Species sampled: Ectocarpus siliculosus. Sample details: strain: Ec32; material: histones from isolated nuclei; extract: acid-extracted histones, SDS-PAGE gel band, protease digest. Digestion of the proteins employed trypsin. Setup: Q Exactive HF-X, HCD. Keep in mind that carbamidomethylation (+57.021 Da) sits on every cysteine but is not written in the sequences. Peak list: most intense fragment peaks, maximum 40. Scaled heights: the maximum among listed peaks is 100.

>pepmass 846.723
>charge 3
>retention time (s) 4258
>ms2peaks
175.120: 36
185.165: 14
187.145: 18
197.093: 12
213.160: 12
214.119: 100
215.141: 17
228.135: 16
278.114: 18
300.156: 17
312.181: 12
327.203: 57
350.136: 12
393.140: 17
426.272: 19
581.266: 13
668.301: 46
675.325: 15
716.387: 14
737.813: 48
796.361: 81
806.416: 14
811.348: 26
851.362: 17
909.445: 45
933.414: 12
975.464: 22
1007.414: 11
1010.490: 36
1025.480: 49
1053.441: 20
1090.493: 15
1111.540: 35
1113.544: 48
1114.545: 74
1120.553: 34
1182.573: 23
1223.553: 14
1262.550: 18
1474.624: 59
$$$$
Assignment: VNIVVNYDFPDGDDGSDQYLHR, high
Modified residues: none; Elemental formula: C111H160N30O39; Calculated mass: 2537.1459 Da; Explained intensity: 40%; Measured neutral mass: 2537.147 Da; Residues whose order the peaks leave open: V1-N2, N6-D8, P10-D11, G12-D13, G15-D17, Q18-L20
Ion assignments:
y1	175.120
b2-NH3	197.093
b2	214.119
y2	312.181
b3	327.203
internal NYD	393.140
b4	426.272
y5	716.387
y13²⁺	737.813
y14²⁺	811.348
y8	975.464
y17²⁺	1007.414
y9	1090.493
y11	1262.550
y13	1474.624
Further peaks fit a co-eluting peptide: LTFTEKDGIDYAATTIQSNYER/3 at m/z 846.08, with b2 215.141, y4 581.266, y5 668.301, y6 796.361, y7 909.445, y8 1010.490, y9 1111.540, b10 1120.553, y10 1182.573